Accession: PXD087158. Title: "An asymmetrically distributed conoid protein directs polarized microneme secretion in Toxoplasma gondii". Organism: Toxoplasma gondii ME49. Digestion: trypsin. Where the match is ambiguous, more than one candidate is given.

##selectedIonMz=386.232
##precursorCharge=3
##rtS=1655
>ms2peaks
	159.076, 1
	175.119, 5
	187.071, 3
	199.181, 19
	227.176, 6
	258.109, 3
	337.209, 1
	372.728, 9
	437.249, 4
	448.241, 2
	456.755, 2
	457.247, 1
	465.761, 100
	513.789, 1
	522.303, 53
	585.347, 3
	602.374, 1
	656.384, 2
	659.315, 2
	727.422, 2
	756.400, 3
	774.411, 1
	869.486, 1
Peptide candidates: {"ILGEAASALRR": "confident"}
Mods: none; Formula: C49H89N17O15; Calculated mass: 1155.6724 Da; Intensity explained: 96%; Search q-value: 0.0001; Source protein: Uncharacterized protein (TGME49_310170, A0A125YTK4); Protein positions: 303-313
What each peak is: 159.076 (int AS); 175.119 (y1); 187.071 (int GE); 199.181 (a2); 227.176 (b2); 258.109 (int GEA); 337.209 (y6 2+); 372.728 (y7 2+); 437.249 (y8 2+); 456.755 (y9-H2O 2+); 457.247 (y9-NH3 2+); 465.761 (y9 2+); 513.789 (y10-NH3 2+); 522.303 (y10 2+); 585.347 (y5-NH3); 602.374 (y5); 656.384 (y6-NH3); 727.422 (y7-NH3)